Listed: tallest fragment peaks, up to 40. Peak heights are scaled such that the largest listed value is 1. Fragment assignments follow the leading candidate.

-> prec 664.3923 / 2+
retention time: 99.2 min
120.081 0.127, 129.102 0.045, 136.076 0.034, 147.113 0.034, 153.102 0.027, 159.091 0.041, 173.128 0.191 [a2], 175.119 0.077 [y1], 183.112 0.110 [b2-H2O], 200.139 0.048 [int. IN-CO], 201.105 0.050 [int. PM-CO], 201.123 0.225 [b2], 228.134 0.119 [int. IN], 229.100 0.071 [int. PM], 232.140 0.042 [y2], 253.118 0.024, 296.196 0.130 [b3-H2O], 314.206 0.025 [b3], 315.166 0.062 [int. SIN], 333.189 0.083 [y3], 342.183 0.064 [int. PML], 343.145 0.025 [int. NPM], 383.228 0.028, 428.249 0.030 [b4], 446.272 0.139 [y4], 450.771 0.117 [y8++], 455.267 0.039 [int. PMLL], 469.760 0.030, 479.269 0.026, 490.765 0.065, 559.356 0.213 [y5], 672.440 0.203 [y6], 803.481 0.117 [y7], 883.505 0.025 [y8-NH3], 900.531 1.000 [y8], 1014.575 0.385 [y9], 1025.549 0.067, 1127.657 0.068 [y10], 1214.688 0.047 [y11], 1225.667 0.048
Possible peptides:
* LSINPMLLLTGR - 99%
Calculated mass: 1326.7693 Da | Mass error: +0.5 ppm | Intensity explained: 86% | Bonds covered: 11 of 11 | Neutral mass: 1326.770 Da

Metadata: Species: Homo sapiens. Fragmentation by HCD.